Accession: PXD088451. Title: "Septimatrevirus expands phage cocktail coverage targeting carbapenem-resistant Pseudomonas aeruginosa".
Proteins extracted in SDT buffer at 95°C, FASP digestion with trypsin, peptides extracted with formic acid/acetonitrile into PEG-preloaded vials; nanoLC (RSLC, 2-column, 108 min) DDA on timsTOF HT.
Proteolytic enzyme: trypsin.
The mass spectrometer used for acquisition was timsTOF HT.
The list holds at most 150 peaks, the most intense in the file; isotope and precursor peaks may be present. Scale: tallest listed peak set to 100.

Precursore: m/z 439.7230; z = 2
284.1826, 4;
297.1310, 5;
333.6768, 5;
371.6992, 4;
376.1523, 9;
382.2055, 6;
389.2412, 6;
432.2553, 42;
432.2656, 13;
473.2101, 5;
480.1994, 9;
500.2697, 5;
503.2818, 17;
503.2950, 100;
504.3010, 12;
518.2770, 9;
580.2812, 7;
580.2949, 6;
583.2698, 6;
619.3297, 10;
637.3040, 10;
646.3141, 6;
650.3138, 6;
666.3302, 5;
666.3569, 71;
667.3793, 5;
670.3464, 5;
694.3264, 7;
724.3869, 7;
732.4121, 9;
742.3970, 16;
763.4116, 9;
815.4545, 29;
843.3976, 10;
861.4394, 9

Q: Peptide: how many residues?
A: Length: 8 residues.

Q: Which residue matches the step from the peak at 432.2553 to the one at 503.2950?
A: For a gap of 71.0397, the match is alanine (A), with residue mass 71.0371.

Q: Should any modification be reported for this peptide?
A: No, there is none to report.

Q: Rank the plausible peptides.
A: DPYAGSLR, probability 0.95

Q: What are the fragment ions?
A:
503.30	y5
666.36	y6
432.26	y4
504.30	y5 13C
376.15	b3
763.41	y7
382.21	y7^2
333.68	y6^2